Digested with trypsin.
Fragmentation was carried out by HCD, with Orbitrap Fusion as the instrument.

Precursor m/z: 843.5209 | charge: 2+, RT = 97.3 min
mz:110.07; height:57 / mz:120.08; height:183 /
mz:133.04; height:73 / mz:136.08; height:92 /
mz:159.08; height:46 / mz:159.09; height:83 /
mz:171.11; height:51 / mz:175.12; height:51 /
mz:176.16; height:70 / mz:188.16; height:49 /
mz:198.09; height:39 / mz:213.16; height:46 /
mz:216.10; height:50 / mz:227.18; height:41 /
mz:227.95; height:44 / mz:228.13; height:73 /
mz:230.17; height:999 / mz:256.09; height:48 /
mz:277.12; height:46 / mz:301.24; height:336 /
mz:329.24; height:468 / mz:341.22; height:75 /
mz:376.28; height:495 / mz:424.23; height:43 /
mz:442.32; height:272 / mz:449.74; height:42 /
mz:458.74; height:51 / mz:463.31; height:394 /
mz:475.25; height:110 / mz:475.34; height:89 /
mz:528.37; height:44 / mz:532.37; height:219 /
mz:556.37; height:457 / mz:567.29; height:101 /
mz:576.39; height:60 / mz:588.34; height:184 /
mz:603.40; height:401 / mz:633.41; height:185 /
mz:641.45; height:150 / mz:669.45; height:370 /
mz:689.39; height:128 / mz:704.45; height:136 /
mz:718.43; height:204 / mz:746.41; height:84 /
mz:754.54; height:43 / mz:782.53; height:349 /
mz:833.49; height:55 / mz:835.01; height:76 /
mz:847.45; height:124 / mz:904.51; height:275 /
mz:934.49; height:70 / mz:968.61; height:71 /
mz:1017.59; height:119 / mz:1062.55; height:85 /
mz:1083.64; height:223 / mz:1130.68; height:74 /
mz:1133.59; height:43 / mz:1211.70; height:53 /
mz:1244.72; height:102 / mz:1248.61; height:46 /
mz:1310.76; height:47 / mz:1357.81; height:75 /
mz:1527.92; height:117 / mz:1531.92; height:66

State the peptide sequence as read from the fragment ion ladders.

Charge 2+ and m/z 843.5209 put the neutral mass of the precursor at 1685.027 Da.

From a start of water plus a proton (19.018), the y ions read from the C-terminal end:
y1 376.28: +357.26 = K(+229.16)
y2 475.34: +99.06 = V
y3 532.37: +57.03 = G
y4 603.40: +71.03 = A
y5 718.43: +115.03 = D
y6 904.51: +186.08 = W
y7 1017.59: +113.08 = L/I
y8 1130.68: +113.09 = L/I
y9 1244.72: +114.04 = N
y10 1357.81: +113.09 = L/I
Delta mass, final y ion to intact peptide (MH+): 328.22 = V with the terminal +229.16

Stepping through the b ions from the N-terminus, beginning from a proton (1.007):
b1 329.24: +328.23 = V with the terminal +229.16
b2 442.32: +113.08 = L/I
b3 556.37: +114.05 = N
b4 669.45: +113.08 = L/I
b5 782.53: +113.08 = L/I
b6 968.61: +186.08 = W
b7 1083.64: +115.03 = D
b? 1211.70: +128.06 = a mass that would fit Q, or A + G
b? 1310.76: +99.06 = V
Going from the last b ion to the whole peptide (MH+ minus water): 357.26 = K(+229.16)

The match is the peptide (tmt)-VLNLLWDAGVK(tmt). Its calculated mass is 1685.028 Da. The masses do not tell L from I, so that choice is not read from the ladders.

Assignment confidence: 99%
Assigned peaks:
376.28	y1
475.34	y2
532.37	y3
603.40	y4
718.43	y5
904.51	y6
1017.59	y7
1130.68	y8
1244.72	y9
1357.81	y10
329.24	b1
442.32	b2
556.37	b3
669.45	b4
782.53	b5
968.61	b6
1083.64	b7
1211.70	b9
1310.76	b10
301.24	a1
528.37	a3
641.45	a4
754.54	a5
835.01	precursor-NH3^2
227.18	internal-LL
228.13	internal-LN
341.22	internal-LNL
159.09	imm. W
230.17	whole tag